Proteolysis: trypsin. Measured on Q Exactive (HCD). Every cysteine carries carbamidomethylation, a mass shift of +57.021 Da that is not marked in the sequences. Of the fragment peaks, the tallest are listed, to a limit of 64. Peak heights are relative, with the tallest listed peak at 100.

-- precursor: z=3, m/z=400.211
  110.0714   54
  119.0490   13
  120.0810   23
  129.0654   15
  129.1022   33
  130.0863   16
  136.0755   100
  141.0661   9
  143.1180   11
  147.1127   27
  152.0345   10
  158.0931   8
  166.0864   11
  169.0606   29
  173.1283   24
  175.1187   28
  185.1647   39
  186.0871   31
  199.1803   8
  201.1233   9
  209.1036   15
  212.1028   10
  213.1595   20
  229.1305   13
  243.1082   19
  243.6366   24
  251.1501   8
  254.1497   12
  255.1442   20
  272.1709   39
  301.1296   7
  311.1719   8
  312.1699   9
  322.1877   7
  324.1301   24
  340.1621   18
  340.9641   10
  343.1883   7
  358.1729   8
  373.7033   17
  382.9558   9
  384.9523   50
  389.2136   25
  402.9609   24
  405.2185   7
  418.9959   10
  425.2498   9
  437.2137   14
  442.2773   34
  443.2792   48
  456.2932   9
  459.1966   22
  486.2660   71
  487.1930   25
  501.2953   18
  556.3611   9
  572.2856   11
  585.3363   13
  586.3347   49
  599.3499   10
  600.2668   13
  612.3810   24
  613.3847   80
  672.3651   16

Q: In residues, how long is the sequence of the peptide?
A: Peptide length = 11 residues.

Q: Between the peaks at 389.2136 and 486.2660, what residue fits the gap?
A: The observed gap, 97.0524, agrees with the residue mass of proline (P), 97.0528.

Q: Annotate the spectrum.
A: y1+ +K 147.1127, y4+ +GGQ 389.2136, y5+ +P 486.2660, y5++ 243.6366, y6+ +L 599.3499, y8++ +HL 425.2498, b4+ 487.1930, y1-H2O+ 129.1022, y1-NH3+ 130.0863, a4+ 459.1966, int PGG 212.1028, int GGQ 243.1082, int AHL 322.1877, int DAH 324.1301, int PGGQ 340.1621, int DAHL 437.2137, imm(H) 110.0714, imm(Y) 136.0755

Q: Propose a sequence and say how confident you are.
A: YDAHLLPGGQK - 0.99

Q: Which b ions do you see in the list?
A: b4.